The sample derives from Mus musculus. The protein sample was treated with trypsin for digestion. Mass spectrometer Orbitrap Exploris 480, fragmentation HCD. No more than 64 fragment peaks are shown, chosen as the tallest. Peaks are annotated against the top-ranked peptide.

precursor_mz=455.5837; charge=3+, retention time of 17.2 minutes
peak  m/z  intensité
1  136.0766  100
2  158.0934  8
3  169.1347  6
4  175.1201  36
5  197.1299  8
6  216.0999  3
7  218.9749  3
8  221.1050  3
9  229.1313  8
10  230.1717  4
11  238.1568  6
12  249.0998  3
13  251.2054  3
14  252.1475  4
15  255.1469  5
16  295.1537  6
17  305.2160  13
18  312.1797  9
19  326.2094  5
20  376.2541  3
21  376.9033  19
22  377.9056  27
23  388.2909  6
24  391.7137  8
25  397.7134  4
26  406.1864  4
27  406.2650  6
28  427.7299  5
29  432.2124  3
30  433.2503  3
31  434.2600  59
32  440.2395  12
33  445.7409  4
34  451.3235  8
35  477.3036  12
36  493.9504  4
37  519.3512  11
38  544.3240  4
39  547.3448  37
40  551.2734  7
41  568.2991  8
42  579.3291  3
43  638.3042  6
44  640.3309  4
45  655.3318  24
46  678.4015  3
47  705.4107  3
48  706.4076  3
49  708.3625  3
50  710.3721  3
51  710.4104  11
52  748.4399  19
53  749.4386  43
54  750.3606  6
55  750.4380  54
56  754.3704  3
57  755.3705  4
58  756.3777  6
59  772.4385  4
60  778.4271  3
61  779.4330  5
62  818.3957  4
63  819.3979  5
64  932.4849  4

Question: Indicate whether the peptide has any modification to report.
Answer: Yes, it bears a TMTpro tag on the N-terminus.

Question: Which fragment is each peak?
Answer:
y1 +R: 175.12
y2 +H: 312.18
y3 +Q: 440.24
y4 +Q: 568.30
y5 +S: 655.33
y6 +Y: 818.40
b1 +(tmtpro)-E: 434.26
b2 +L: 547.34
b3 +Y: 710.41
y1-NH3: 158.09
y2-NH3: 295.15
y4-NH3: 551.27
y5-NH3: 638.30
b4-H2O: 779.43
a1: 406.27
a2: 519.35
internal SQ: 216.10
imm(Y): 136.08
cleaved tag: 305.22

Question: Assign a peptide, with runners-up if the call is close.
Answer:
1. (tmtpro)-ELYSQQHR | 99%

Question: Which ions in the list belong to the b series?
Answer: b1, b2 and b3.

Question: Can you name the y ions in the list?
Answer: y1, y2, y3, y4, y5 and y6.